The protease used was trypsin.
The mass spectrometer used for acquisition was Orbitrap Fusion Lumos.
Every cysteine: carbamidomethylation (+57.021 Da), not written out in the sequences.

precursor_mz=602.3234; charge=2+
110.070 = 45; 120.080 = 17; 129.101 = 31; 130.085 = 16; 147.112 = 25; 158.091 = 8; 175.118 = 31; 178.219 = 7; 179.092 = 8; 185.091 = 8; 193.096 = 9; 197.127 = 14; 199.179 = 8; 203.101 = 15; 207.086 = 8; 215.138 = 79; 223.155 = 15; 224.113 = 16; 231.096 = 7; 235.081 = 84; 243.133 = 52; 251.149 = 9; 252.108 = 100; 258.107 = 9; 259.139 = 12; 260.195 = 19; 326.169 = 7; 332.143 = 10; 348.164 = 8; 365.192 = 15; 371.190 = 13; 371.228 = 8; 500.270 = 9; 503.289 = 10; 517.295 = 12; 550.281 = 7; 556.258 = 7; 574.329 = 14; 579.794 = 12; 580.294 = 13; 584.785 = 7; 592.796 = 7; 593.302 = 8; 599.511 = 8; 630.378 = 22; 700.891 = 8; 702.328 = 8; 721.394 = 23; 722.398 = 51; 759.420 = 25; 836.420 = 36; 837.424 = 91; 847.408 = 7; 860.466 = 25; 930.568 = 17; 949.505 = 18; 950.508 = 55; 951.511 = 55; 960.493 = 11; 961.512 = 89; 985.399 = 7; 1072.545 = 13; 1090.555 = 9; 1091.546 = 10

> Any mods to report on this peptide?
No, none.

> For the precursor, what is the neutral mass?
Mass (neutral) 1202.632 Da, computed as (m/z − 1.00728) × 2.

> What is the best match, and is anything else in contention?
LETTEIQELK
P(correct): 99%

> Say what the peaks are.
961.51 is y8 | 215.14 is a2 | 243.13 is b2 | 129.10 is y1-H2O | 147.11 is y1 | 860.47 is y7 | 759.42 is y6 | 630.38 is y5 | 260.20 is y2 | 130.09 is y1-NH3 | 371.19 is internal EIQ | 1072.55 is y9-H2O | 517.30 is y4 | 332.14 is internal ETT | 500.27 is y4-NH3 | 1090.56 is y9 | 371.23 is y3-H2O | 556.26 is b5-H2O | 326.17 is b3-H2O

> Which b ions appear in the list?
b2.

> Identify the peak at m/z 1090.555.
That peak, m/z 1090.555, is y9: the last 9 residues (ETTEIQELK), charge 1+.

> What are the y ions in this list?
y1, y2, y4, y5, y6, y7, y8 and y9.